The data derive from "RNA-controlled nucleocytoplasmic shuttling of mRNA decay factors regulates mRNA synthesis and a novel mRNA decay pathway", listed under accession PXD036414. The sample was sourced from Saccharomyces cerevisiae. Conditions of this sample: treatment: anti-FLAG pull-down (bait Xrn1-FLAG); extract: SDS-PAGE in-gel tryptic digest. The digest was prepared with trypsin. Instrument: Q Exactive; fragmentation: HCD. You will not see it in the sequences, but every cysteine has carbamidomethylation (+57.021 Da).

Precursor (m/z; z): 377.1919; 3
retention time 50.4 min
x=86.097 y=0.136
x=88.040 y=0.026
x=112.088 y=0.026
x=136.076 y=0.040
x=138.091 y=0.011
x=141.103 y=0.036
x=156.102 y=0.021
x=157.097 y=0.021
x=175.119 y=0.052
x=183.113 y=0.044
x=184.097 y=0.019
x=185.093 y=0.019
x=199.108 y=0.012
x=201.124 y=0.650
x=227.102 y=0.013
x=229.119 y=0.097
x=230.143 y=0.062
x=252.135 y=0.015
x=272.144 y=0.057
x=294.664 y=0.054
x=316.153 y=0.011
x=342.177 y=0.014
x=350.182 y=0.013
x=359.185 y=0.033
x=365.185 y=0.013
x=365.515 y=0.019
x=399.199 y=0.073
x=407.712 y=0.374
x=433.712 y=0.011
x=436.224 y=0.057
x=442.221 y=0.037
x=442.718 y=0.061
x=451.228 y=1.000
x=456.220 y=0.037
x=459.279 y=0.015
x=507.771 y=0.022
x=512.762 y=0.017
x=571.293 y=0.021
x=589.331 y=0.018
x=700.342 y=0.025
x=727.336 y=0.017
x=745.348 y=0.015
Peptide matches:
- DLSPEEQRR (99%)
Error: +1.3 ppm
Matched intensity: 88%
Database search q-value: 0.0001
Protein match: Deadenylation-dependent mRNA-decapping factor PAT1 (PAT1, P25644)
Protein positions: 253-261
Protein's organism: Saccharomyces cerevisiae
Labelled peaks: y(1) 175.119 | y(3) 459.279 | y(3)^2+ 230.143 | y(4)^2+ 294.664 | y(5)^2+ 359.185 | y(6)^2+ 407.712 | y(6)^3+ 272.144 | y(7)^2+ 451.228 | y(8)^2+ 507.771 | b(2) 229.119 | b(3) 316.153 | y(4)-NH3 571.293 | y(5)-NH3 700.342 | y(5)-H2O^2+ 350.182 | y(6)-NH3^2+ 399.199 | y(7)-H2O^2+ 442.221 | y(7)-NH3^2+ 442.718 | a(1) 88.040 | a(2) 201.124 | int. SP-CO 157.097 | int. SP 185.093 | int. PE-CO 199.108 | int. PE 227.102 | immonium L/I 86.097 | immonium R-NH3 112.088